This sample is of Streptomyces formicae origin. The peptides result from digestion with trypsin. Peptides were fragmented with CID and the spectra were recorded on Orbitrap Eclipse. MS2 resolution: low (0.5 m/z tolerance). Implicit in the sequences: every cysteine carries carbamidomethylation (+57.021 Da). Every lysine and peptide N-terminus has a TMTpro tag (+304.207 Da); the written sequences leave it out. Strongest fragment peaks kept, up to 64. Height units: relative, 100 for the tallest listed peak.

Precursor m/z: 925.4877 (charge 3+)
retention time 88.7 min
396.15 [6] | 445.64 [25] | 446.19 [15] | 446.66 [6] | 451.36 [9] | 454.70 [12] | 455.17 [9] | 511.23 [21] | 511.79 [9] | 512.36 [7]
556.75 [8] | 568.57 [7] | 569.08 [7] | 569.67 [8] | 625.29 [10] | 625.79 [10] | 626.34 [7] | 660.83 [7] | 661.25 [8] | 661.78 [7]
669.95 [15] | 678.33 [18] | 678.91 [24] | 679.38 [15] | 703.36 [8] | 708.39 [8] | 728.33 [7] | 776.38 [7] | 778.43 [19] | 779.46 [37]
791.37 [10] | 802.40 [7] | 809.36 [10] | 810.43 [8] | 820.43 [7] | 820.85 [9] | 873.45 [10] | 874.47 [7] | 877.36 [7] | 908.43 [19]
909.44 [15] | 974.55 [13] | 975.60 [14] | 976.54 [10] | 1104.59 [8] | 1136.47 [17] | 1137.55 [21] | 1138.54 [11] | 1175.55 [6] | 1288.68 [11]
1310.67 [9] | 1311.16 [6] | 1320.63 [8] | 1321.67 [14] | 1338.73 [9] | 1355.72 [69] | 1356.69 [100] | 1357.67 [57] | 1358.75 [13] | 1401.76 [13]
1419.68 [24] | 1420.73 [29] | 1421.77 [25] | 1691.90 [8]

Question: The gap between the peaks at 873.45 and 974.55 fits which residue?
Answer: The observed gap, 101.10, agrees with the residue mass of threonine (T), 101.05.

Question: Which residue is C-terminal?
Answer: Arginine, R.

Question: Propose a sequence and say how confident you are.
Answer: DCGATVIDLAVPFHTAVTAEQVR
Confidence in the match: 0.99

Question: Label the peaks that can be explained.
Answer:
y12 1355.72
b11 1419.68
b7++ 511.23
b6 908.43
y12++ 678.33
b8 1136.47
y9 974.55
b11-H2O 1401.76
b6++ 454.70
b5-H2O 791.37
b5 809.36
y8 873.45
b9++ 625.29
b10 1320.63
y6 703.36
y10++ 556.75
b4 708.39
y13++ 728.33
y7 802.40
y16++ 877.36
y8 isotope 874.47
b10++ 660.83
y15++ 820.43

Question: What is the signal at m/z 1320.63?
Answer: m/z 1320.63 represents b10, namely the first 10 residues (DCGATVIDLA), charge 1+.

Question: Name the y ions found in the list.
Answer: y6, y7, y8, y9, y10, y12, y13, y15 and y16.